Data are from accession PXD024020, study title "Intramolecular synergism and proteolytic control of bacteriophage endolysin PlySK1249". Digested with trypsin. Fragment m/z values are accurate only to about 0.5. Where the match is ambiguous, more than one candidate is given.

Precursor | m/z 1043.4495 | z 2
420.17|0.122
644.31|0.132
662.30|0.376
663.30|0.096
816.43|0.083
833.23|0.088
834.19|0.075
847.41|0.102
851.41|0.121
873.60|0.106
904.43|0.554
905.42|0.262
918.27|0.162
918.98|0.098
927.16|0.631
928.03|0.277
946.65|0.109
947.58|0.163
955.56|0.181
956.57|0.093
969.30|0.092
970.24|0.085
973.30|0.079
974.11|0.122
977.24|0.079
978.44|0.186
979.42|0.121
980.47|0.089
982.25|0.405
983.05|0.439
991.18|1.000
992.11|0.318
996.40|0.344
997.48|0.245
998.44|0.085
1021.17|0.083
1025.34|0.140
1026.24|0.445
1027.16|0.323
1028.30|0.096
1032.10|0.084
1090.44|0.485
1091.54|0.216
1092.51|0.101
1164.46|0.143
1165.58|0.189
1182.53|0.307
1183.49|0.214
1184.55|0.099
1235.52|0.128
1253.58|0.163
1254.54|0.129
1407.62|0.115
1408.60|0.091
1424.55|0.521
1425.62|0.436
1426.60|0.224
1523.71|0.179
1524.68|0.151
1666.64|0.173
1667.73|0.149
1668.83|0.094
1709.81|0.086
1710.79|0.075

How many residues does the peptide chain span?
Length: 19 residues.

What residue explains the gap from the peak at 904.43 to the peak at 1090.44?
Subtraction gives 186.01, which matches the residue mass of tryptophan (W) (186.08).

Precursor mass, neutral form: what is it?
The neutral mass is 2084.884 Da, from (m/z − 1.00728) × 2.

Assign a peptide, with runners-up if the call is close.
SMASWVGNYWGNANQWGAS, almost certain, 99%

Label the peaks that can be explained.
y4 (420.17), b6-H2O or y6-H2O (644.31), y6 or b6 (662.30), b8-NH3 (816.43), b8 (833.23), y8 (847.41), y9 (904.43), y9 isotope (905.42), b9-H2O (978.44), b9 (996.40), b9 isotope (997.48), y10 (1090.44), y10 isotope (1091.54), b10-H2O (1164.46), b10 (1182.53), b10 isotope (1183.49), y11-H2O (1235.52), y11 (1253.58), y11 isotope (1254.54), b13-NH3 (1407.62), b13-NH3 isotope (1408.60), y13 (1424.55), y13 isotope (1425.62), y14 (1523.71), y14 isotope (1524.68), b15 (1666.64), b15 isotope (1667.73), y15 (1709.81), y15 isotope (1710.79)

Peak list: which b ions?
b8, b9, b10 and b15.